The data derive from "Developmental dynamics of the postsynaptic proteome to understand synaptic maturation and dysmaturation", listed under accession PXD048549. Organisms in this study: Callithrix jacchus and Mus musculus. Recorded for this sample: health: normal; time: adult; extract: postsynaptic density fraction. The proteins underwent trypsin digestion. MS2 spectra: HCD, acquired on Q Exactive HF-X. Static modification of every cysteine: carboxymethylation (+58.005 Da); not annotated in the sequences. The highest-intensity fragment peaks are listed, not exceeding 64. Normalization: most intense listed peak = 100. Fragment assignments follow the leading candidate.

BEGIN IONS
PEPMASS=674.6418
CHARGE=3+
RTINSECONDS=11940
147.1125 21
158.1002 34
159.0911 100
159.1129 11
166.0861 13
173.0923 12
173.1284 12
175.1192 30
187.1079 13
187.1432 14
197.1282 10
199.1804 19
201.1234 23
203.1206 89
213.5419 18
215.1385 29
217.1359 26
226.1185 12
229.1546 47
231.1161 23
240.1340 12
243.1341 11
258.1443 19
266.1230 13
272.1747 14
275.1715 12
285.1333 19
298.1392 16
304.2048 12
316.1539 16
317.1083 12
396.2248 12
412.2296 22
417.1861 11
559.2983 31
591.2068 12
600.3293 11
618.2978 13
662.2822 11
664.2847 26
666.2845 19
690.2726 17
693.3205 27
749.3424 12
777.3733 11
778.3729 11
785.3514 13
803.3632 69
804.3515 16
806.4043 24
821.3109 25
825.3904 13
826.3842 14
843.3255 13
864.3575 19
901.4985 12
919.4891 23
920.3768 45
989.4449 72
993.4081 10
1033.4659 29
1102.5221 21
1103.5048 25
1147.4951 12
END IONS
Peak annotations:
- y1, 147.11
- y2, 275.17
- y3, 412.23
- y4, 559.30
- y6, 803.36
- y7, 989.44
- y8, 1102.52
- b2, 231.12
- b4, 417.19
- b7, 821.31
- b8, 920.38
- b9, 1033.47
- y2-17, 258.14
- y6-18, 785.35
- b11-17^2, 666.28
- a2, 203.12
- internal-HQ, 266.12
- internal-FH, 285.13
- W immonium, 159.09
Plausible peptides:
  MVGEKCDVLWEDFHQK - firm, 99%
PTMs: only the fixed ones
Molecular formula: C89H132N22O28S2
Matched intensity: 46%
Backbone bonds with an ion: 10 of 15
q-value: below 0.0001
Order not fixed by the main ion series: M1-V2, G3-E4, K5-D7, E11-D12